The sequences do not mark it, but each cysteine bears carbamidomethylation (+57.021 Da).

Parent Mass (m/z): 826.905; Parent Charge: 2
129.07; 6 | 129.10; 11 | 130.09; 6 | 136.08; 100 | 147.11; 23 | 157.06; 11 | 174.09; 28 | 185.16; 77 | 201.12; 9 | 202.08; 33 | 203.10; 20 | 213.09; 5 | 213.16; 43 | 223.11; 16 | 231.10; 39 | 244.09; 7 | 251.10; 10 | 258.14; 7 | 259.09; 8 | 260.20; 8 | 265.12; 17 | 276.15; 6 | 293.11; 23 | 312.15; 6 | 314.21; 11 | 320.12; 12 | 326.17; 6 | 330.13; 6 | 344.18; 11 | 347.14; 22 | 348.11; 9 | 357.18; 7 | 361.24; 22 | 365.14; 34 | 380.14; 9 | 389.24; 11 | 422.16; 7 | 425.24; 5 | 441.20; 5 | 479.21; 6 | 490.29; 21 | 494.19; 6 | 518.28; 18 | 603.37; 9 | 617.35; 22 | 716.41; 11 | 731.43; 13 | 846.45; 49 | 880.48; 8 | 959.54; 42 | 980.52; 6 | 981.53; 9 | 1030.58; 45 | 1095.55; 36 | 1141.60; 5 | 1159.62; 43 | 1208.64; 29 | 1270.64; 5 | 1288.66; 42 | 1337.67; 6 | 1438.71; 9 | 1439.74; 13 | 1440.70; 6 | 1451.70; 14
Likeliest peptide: NSYEEALDQLETLK
Certainty: 50%
Other candidates: NSYEEALDQLETIK (confidence 50%)
Observed mass: 1651.795 Da
Assignments (best match): y1-H2O = 129.10, y1-NH3 = 130.09, imm(Y) = 136.08, y1 = 147.11, a2 = 174.09, b2 = 202.08, int(ET-CO) = 203.10, int(ET-H2O) = 213.09, int(SY-CO) = 223.11, int(ET) = 231.10, int(DQ) = 244.09, int(SY) = 251.10, int(EE) = 259.09, y2 = 260.20, int(YE-CO) = 265.12, int(YE) = 293.11, int(LET-H2O) = 326.17, int(EEA) = 330.13, int(LET) = 344.18, b3-H2O = 347.14, b3-NH3 = 348.11, int(LDQ) = 357.18, y3 = 361.24, b3 = 365.14, int(SYE) = 380.14, int(YEE) = 422.16, y4 = 490.29, b4 = 494.19, y5 = 603.37, y6 = 731.43, y7 = 846.45, y8 = 959.54, y9 = 1030.58, y10-H2O = 1141.60, y10 = 1159.62, y11-H2O = 1270.64, y11 = 1288.66

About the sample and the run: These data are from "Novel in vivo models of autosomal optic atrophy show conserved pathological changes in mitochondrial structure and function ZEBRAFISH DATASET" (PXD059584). Origin (species): Danio rerio. Experimental condition: material: larval heads. The digesting enzyme was trypsin. Data acquired on Q Exactive. Multiply charged fragments may be listed at their singly charged m/z, since the data were charge-deconvoluted.